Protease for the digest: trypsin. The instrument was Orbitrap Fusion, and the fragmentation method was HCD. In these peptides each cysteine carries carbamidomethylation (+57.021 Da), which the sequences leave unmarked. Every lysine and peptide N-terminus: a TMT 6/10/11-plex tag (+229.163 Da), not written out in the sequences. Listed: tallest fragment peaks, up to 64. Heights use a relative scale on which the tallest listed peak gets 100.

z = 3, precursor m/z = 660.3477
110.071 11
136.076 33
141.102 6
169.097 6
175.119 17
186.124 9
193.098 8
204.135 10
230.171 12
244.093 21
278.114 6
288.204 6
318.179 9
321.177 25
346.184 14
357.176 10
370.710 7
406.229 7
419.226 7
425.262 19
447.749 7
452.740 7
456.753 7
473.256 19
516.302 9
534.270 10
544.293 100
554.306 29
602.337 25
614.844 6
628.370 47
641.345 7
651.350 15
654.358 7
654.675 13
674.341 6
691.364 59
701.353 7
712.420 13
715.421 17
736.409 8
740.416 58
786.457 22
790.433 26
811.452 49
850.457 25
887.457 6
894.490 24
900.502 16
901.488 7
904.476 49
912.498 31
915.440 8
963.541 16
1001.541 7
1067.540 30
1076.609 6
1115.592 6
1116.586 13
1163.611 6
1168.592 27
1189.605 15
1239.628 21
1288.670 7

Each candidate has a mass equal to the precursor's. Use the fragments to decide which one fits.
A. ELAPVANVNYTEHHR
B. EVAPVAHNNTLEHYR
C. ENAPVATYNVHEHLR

C, i.e. ENAPVATYNVHEHLR.

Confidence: secure
Peak labels: H immonium at 110.071, Y immonium at 136.076, internal-AP-CO at 141.102, internal-AP at 169.097, y1 at 175.119, cleaved tag at 230.171, internal-YN at 278.114, y2 at 288.204, y5++ at 346.184, y3 at 425.262, y7++ at 452.740, b2 at 473.256, a3 at 516.302, y8++ at 534.270, b3 at 544.293, y4 at 554.306, b4 at 641.345, prec-NH3+++ at 654.675, y5-NH3 at 674.341, y5 at 691.364, a5 at 712.420, b5 at 740.416, y6 at 790.433, b6 at 811.452, y7-NH3 at 887.457, b7-H2O at 894.490, y7 at 904.476, b7 at 912.498, y8 at 1067.540, y9 at 1168.592, b9 at 1189.605, y10 at 1239.628, b10 at 1288.670